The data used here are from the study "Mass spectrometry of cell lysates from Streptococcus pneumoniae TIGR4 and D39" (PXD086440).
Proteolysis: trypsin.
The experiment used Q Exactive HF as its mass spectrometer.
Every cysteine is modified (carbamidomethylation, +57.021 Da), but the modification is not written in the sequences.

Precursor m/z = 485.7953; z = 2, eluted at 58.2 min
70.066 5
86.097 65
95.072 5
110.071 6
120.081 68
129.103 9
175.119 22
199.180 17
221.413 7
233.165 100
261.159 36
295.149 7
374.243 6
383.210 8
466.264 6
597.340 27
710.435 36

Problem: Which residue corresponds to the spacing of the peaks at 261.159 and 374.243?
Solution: Peak-to-peak difference 113.084; matches leucine or isoleucine (L/I), residue mass 113.084.

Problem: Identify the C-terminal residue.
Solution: R (arginine).

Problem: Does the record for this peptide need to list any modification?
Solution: No, there is none to report.

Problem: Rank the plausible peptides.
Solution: FILITAHR (prob. 0.98)

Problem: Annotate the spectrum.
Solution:
- L/I immonium, 86.097
- H immonium, 110.071
- F immonium, 120.081
- y1, 175.119
- a2, 233.165
- b2, 261.159
- y2-17, 295.149
- b3, 374.243
- y3, 383.210
- y5, 597.340
- y6, 710.435